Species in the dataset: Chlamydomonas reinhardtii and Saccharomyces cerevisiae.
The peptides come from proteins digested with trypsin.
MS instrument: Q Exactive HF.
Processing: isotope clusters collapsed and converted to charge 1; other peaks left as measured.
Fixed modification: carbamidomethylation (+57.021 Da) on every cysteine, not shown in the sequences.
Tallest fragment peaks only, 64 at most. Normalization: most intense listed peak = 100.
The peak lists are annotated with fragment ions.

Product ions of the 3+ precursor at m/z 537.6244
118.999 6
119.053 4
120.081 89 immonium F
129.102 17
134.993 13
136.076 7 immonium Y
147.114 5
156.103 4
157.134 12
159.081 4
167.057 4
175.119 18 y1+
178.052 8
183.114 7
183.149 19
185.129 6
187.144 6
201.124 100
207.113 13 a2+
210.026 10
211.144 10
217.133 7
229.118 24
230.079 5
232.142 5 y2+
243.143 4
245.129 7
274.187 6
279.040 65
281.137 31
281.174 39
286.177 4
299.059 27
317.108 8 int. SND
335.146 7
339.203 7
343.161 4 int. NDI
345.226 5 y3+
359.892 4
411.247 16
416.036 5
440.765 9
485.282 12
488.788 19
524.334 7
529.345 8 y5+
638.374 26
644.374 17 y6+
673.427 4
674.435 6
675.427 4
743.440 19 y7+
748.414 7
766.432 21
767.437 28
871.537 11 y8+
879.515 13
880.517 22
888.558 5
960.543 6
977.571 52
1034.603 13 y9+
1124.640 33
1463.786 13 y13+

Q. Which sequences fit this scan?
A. FSNDIYKVDALLGR, probability 0.99

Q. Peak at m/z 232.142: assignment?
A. The peak at m/z 232.142 is assigned to y2+, which represents the last 2 residues (GR), charge 1+.